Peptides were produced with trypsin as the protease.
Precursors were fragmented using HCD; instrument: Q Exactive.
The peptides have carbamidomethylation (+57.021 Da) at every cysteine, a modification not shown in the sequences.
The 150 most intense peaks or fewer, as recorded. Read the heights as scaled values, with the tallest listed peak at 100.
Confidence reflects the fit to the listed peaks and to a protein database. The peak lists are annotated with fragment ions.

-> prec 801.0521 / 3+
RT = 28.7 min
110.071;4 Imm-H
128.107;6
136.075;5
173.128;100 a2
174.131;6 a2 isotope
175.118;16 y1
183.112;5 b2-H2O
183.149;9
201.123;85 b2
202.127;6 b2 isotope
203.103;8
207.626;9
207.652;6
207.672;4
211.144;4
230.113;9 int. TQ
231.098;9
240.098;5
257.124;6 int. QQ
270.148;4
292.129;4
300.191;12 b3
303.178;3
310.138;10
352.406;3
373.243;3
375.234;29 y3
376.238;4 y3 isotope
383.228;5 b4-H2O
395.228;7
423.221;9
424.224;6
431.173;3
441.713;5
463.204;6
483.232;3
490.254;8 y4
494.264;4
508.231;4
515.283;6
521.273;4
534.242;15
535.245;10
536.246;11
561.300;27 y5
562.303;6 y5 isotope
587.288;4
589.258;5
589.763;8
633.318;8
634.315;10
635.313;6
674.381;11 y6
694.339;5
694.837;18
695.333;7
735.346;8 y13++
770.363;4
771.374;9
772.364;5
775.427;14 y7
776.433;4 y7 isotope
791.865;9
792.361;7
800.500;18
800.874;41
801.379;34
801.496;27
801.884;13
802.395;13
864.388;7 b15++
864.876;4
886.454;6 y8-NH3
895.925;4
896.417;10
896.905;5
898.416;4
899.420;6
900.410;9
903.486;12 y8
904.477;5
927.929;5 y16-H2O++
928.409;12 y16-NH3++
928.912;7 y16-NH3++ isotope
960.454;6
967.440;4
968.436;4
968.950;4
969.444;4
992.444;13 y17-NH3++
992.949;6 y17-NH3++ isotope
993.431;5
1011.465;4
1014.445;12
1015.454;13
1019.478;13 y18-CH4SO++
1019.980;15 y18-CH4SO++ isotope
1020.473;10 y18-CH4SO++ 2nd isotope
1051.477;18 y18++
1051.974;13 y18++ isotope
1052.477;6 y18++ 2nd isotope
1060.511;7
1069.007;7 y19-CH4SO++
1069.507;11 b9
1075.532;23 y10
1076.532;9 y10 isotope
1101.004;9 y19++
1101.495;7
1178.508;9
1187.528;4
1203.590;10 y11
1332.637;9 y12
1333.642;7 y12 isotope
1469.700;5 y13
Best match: SIVTQQQM(+15.99)HEQGDQTIADSLR [firm, 99%]
Elemental formula: C97H161N31O38S
Theoretical neutral mass: 2400.1340 Da
Precursor error: +0.2 ppm
Precursor neutral mass: 2400.134 Da
Residues the ladder does not order: S1-I2, T4-M8, G12-D13, S19-L20